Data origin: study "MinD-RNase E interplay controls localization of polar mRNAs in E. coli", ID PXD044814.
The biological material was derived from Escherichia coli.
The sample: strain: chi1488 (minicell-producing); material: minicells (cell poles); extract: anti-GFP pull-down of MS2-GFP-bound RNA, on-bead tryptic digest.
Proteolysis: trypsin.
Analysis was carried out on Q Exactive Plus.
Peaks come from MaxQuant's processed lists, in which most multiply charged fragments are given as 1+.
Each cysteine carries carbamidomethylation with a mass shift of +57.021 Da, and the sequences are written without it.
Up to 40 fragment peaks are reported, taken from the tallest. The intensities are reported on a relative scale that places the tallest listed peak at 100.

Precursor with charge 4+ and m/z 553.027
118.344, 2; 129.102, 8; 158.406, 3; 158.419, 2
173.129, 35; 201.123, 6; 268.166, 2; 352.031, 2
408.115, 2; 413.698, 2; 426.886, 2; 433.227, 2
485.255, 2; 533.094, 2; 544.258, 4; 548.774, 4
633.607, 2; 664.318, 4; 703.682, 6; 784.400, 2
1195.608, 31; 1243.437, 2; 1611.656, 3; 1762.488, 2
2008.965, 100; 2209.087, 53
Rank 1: TVSRAPGDETPEKADHGGISGK - toss-up
Fragment ions:
ion	m/z
y1-H2O+	129.102
a2+	173.129
b2+	201.123
y10++	485.255
p-NH3++++	548.774
b8+	784.400
y12+	1195.608
y20+	2008.965
p+	2209.087